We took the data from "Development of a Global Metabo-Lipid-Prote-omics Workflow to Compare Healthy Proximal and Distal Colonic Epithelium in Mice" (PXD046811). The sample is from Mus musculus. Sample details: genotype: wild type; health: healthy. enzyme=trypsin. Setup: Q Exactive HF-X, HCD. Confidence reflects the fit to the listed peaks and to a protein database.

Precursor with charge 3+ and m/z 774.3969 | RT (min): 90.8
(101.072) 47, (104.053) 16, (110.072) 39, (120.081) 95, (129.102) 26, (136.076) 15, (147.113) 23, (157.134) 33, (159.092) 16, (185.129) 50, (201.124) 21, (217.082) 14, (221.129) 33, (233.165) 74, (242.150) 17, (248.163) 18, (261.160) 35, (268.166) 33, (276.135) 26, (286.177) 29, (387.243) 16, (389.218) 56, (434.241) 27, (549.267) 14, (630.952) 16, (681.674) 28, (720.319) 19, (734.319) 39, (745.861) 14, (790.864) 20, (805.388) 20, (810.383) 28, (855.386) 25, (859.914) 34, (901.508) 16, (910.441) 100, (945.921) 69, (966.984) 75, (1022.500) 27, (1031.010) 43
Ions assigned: {"101.072": "imm. Q", "120.081": "imm. F", "129.102": "y1-H2O", "147.113": "y1", "159.092": "imm. W", "201.124": "TV internal", "217.082": "ES internal", "233.165": "a2", "242.150": "QL internal", "248.163": "y2", "261.160": "b2", "276.135": "FQ internal", "389.218": "b3", "434.241": "y3", "549.267": "y4", "745.861": "y12 2+", "810.383": "y13 2+", "859.914": "y14 2+", "910.441": "y15 2+", "966.984": "y16 2+", "1022.500": "y17-NH3 2+", "1031.010": "y17 2+"}
Suggested sequence: LFQLTVERTPEEESIDWTK
Conf.: 99%
Mass error: +4.4 ppm
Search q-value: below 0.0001
Residues the ladder does not order: L1-F2, R8-I15